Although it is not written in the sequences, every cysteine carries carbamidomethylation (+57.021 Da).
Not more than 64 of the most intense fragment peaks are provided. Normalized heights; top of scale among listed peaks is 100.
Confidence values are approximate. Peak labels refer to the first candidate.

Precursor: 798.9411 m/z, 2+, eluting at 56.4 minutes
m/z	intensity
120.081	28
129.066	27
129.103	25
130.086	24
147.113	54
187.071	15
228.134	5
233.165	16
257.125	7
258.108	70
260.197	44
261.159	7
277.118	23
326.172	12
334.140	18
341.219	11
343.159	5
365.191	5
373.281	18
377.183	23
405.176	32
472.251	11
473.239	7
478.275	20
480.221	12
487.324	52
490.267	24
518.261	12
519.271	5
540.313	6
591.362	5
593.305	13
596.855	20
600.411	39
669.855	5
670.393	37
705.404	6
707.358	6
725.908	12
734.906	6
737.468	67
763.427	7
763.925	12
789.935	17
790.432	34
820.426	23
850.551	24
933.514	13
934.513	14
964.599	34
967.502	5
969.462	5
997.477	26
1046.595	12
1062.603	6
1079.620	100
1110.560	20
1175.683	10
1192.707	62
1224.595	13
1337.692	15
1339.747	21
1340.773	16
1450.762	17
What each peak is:
  147.113 y1
  260.197 y2
  373.281 y3
  487.324 y4
  600.411 y5
  737.468 y6
  850.551 y7
  964.599 y8
  1079.620 y9
  540.313 y9++
  1192.707 y10
  596.855 y10++
  670.393 y11++
  734.906 y12++
  763.427 y13++
  129.066 b2
  258.108 b3
  405.176 b4
  518.261 b5
  997.477 b9
  1110.560 b10
  1224.595 b11
  1337.692 b12
  1450.762 b13
  129.103 y1-H2O
  130.086 y1-NH3
  1062.603 y9-NH3
  1175.683 y10-NH3
  725.908 y12-H2O++
  377.183 a4
  490.267 a5
  789.935 precursor-H2O++
  790.432 precursor-NH3++
  187.071 int(GQ[Deamidated])
  228.134 int(NL)
  233.165 int(FL-CO)
  261.159 int(FL)
  277.118 int(Q[Deamidated]F)
  334.140 int(GQ[Deamidated]F)
  341.219 int(INL)
  343.159 int(LDN)
  365.191 int(NLH)
  478.275 int(NLHI)
  480.221 int(DNLH)
  120.081 imm. F
Proposed peptide: AGQ[Deamidated]FLDNLHINLLK - confident
Mods: deamidation on Q3
Formula: C73H117N19O21
Protein match: UDP-glucose:glycoprotein glucosyltransferase 2 (UGGT2, Q9NYU1)
Precursor neutral mass: 1595.868 Da
Residues the ladder does not order: none

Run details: Sample from Homo sapiens. Digestion was done with trypsin. The peptide ions were fragmented by HCD.